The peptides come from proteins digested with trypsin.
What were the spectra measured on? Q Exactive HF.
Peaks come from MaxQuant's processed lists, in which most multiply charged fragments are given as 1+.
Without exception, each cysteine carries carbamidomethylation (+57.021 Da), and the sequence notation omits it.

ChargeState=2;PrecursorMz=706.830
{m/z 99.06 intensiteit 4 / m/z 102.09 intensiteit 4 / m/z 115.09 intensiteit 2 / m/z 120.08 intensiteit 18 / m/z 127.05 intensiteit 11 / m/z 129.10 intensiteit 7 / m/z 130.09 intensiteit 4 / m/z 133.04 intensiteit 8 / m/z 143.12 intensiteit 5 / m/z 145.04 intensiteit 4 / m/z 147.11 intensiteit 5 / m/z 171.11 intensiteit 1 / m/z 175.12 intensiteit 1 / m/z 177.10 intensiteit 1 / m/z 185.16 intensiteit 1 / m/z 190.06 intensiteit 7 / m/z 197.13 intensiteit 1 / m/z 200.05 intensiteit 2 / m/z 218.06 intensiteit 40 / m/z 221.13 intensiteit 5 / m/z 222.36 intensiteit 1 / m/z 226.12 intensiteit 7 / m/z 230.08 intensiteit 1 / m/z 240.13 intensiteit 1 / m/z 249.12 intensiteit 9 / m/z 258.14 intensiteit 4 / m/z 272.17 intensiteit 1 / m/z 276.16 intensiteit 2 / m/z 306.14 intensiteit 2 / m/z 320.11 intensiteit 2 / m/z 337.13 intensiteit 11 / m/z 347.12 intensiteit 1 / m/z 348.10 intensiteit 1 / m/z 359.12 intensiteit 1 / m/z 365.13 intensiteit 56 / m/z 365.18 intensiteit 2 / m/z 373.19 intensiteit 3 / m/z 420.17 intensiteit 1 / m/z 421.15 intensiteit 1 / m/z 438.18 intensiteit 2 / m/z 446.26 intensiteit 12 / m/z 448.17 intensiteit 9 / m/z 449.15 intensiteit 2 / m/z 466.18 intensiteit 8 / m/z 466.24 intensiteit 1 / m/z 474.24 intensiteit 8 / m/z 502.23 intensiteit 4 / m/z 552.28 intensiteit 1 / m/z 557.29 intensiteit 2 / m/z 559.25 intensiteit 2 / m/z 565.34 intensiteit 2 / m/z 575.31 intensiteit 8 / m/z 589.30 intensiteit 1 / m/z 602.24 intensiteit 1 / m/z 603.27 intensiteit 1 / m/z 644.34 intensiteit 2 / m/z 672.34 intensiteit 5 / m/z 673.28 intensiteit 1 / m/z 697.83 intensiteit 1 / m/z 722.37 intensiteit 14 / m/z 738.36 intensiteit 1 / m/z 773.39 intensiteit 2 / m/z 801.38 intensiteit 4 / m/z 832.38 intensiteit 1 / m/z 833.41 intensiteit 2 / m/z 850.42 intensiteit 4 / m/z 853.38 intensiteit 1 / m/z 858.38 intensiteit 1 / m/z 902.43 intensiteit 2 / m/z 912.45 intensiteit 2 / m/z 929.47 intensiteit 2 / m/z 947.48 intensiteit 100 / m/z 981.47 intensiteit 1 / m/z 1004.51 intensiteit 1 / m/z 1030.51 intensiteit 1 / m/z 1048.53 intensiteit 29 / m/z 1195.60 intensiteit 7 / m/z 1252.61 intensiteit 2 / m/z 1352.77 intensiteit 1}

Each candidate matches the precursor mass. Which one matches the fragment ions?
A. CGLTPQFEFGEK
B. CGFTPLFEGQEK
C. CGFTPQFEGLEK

Choice C (CGFTPQFEGLEK).

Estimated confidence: 0.99
Matched peaks: immonium F 120.08; y1-H2O 129.10; y1-NH3 130.09; a1 133.04; int. GL-CO 143.12; y1 147.11; int. GL 171.11; a2 190.06; b2-H2O 200.05; b2 218.06; int. FT-CO 221.13; int. PQ 226.12; int. FT 249.12; y2-H2O 258.14; y2 276.16; int. GFT 306.14; a3 337.13; b3-H2O 347.12; b3 365.13; int. PQF 373.19; a4 438.18; y4 446.26; b4-H2O 448.17; b4 466.18; y8++ 474.24; int. PQFE 502.23; y5-H2O 557.29; int. PQFEG 559.25; y5 575.31; y10-H2O++ 589.30; int. PQFEGL 672.34; b6-H2O 673.28; p-H2O++ 697.83; y6 722.37; y7-NH3 833.41; y7 850.42; y8-H2O 929.47; y8 947.48; y9-H2O 1030.51; y9 1048.53; y10 1195.60; y11 1252.61